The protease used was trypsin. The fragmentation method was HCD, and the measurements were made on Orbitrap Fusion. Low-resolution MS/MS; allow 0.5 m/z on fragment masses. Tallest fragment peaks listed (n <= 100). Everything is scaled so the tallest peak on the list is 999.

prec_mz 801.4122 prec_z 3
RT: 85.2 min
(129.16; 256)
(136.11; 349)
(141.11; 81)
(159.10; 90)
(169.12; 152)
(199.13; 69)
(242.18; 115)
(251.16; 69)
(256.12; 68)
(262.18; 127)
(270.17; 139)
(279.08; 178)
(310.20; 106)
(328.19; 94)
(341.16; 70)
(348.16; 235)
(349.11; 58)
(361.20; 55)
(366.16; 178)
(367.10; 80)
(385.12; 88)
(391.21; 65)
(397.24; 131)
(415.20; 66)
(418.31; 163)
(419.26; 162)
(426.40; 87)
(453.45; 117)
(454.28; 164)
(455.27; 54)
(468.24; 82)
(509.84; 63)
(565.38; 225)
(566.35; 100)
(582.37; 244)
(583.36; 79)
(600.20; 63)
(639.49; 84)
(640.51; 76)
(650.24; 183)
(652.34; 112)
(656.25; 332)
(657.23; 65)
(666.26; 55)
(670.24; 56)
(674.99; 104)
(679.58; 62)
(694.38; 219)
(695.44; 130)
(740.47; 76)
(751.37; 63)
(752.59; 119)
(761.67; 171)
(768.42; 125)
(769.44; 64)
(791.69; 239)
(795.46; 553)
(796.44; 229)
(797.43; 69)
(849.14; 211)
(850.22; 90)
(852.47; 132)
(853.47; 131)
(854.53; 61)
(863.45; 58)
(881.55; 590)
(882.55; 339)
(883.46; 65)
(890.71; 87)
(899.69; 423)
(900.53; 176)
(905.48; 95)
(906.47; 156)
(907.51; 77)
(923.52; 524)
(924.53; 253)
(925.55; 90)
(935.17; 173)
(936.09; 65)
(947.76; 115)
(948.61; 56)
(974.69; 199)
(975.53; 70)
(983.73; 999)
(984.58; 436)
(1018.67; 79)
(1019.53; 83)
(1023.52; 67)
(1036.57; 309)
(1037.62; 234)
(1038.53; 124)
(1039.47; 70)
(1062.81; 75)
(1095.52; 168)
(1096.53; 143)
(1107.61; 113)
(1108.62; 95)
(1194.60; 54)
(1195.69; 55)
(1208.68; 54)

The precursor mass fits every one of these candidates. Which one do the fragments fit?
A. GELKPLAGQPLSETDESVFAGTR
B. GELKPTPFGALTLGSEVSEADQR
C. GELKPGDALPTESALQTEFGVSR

C; GELKPGDALPTESALQTEFGVSR.

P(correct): 99%
Peak labels: {"881.55": "b9", "795.46": "y7", "923.52": "y8", "882.55": "b9+i", "1036.57": "y9", "924.53": "y8+i", "582.37": "b6", "1037.62": "y9+i", "796.44": "y7+i", "565.38": "y5", "694.38": "y6", "761.67": "y14²⁺", "418.31": "y4", "906.47": "y8-NH3", "169.12": "b2-H2O", "262.18": "y2", "768.42": "b8", "752.59": "y14-H2O²⁺", "1107.61": "y10", "674.99": "b14-H2O²⁺", "566.35": "y5+i", "905.48": "y8-H2O", "159.10": "a2", "639.49": "b13-H2O²⁺", "1019.53": "y9-NH3", "583.36": "b6+i", "1018.67": "y9-H2O", "907.51": "y8-NH3+i", "769.44": "b8+i", "751.37": "b8-NH3", "863.45": "b9-H2O", "361.20": "y3", "1194.60": "y11", "1208.68": "b12"}